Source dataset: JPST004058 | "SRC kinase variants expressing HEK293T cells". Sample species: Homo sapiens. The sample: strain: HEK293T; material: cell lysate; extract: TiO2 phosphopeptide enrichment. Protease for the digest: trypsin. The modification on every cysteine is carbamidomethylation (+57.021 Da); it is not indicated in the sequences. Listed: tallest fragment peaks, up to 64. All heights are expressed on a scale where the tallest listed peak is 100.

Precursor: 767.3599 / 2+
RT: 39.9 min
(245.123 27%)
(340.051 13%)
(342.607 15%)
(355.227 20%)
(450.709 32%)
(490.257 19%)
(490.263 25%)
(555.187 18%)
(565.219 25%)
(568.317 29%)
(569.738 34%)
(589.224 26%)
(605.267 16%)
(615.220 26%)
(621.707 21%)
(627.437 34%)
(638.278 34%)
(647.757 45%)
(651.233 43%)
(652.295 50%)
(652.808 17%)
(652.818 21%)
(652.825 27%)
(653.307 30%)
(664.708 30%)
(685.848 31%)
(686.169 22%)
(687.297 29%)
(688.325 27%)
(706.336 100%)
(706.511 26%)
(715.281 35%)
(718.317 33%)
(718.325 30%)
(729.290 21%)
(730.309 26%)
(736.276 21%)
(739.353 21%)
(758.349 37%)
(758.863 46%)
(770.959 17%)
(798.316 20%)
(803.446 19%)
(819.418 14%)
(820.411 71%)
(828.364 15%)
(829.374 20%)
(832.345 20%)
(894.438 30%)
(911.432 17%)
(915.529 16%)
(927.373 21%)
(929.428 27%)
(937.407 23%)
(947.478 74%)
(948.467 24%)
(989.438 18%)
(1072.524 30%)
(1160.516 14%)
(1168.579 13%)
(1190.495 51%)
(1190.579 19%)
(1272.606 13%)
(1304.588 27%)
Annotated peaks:
| m/z | ion |
|---|---|
| 245.123 | y2-17 |
| 490.263 | y4 |
| 652.295 | y10^2+ |
| 688.325 | y6-18 |
| 706.336 | y6 |
| 715.281 | b5 |
| 758.349 | precursor-18^2+ |
| 819.418 | y7 |
| 828.364 | b6 |
| 947.478 | y8 |
| 1190.495 | y9 |
ID: VMLY(ph)QISEEVSR - 99%
PTMs: phosphorylation on Y4
Calculated monoisotopic mass: 1532.6946 Da
Mass error: +6.9 ppm
Explained intensity: 25%
Backbone bonds with an ion: 6 of 11
Organism: Homo sapiens
Neutral mass: 1532.705 Da